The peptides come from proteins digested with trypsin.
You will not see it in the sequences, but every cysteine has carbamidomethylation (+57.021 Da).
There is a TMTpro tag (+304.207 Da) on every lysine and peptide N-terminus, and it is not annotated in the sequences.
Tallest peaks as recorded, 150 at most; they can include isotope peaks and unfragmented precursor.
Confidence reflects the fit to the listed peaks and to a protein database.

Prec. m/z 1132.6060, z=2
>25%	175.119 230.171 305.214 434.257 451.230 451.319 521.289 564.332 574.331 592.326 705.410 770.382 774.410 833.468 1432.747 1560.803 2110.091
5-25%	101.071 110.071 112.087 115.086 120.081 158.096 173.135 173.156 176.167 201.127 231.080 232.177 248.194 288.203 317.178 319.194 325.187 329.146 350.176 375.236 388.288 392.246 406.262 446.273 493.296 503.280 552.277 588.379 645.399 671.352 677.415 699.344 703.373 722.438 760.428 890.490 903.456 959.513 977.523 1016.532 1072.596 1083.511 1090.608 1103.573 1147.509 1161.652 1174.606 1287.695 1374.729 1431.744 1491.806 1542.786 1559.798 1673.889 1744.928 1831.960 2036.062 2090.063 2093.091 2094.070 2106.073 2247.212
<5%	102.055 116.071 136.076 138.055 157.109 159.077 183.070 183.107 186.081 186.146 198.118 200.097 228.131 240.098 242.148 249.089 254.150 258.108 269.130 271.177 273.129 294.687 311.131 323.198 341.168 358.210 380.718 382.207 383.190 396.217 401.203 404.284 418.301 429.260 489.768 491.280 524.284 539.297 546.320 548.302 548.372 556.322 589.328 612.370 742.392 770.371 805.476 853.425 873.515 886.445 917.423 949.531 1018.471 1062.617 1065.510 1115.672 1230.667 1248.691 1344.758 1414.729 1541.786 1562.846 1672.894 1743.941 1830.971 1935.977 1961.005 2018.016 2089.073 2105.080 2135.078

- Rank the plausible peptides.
  ESAIQGSLASLEAEQASIR
Confidence: 99%

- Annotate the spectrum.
  592.326 b3, 434.257 b1, 175.119 y1, 705.410 b4, 521.289 b2, 774.410 y7, 574.331 y5, 564.332 a3, 305.214 tag ion, 833.468 b5, 406.262 a1, 1431.744 y14, 1103.573 y10, 677.415 a4, 1174.606 y11, 1072.596 b8-H2O, 977.523 b7, 1559.798 y15, 446.273 y4, 1542.786 y15-NH3, 959.513 b7-H2O, 890.490 b6, 903.456 y8, 1287.695 y12, 1090.608 b8, 375.236 y3, 493.296 a2, 703.373 y6, 288.203 y2, 101.071 immonium Q, 1374.729 y13, 1016.532 y9, 112.087 immonium R-NH3, 503.280 b2-H2O, 329.146 AEQ internal, 1161.652 b9, 271.177 y2-NH3, 240.098 EQ-H2O internal, 1414.729 y14-NH3, 556.322 y5-H2O, 1230.667 b10-H2O, 805.476 a5, 358.210 y3-NH3, 401.203 ASLE internal, 102.055 immonium E, 1672.894 y16, 949.531 a7, 258.108 EQ internal, 1541.786 y15-H2O, 159.077 SA internal, 157.109 y1-H2O, 1062.617 a8, 242.148 IQ internal, 1830.971 y18

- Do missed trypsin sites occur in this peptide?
  No, none.

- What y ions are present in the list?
  y1, y2, y3, y4, y5, y6, y7, y8, y9, y10, y11, y12, y13, y14, y15, y16 and y18.

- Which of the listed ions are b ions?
  b1, b2, b3, b4, b5, b6, b7, b8 and b9.